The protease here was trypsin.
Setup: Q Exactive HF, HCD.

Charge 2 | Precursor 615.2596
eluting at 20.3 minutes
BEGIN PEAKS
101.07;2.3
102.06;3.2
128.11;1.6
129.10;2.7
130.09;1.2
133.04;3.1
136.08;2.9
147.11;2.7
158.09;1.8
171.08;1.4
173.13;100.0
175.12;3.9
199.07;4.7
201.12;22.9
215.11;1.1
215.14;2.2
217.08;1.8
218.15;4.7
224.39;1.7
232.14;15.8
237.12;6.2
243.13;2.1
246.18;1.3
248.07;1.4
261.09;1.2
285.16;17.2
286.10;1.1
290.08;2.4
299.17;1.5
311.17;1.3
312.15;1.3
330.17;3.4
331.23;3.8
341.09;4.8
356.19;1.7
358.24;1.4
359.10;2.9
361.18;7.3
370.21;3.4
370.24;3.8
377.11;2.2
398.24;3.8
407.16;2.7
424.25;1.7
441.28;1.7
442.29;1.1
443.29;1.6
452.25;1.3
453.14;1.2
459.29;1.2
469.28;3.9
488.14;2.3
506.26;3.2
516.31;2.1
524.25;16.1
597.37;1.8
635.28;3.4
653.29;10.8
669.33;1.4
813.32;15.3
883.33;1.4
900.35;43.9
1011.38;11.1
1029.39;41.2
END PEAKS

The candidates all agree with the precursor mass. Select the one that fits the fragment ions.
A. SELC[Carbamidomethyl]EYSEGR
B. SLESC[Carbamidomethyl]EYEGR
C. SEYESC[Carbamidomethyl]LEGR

B, namely SLESC[Carbamidomethyl]EYEGR. In terms of matched b and y ions, the counts are 6 for A, 11 for B and 4 for C.

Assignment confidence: 99%
Ions assigned: 173.13 = a2, 900.35 = y7, 1029.39 = y8, 201.12 = b2, 524.25 = y4, 232.14 = y2, 813.32 = y6, 1011.38 = y8-H2O, 653.29 = y5, 361.18 = y3, 199.07 = internal-ES-H2O, 175.12 = y1, 330.17 = b3, 635.28 = y5-H2O, 102.06 = imm(E), 133.04 = imm(C(cam)), 359.10 = internal-ESC[Carbamidomethyl]-H2O, 136.08 = imm(Y), 407.16 = y6 2+, 290.08 = internal-C[Carbamidomethyl]E, 377.11 = internal-ESC[Carbamidomethyl], 215.14 = internal-LE-CO, 243.13 = internal-LE, 158.09 = y1-NH3, 217.08 = internal-ES, 248.07 = internal-SC[Carbamidomethyl], 883.33 = y7-NH3, 312.15 = b3-H2O, 453.14 = internal-C[Carbamidomethyl]EY, 215.11 = y2-NH3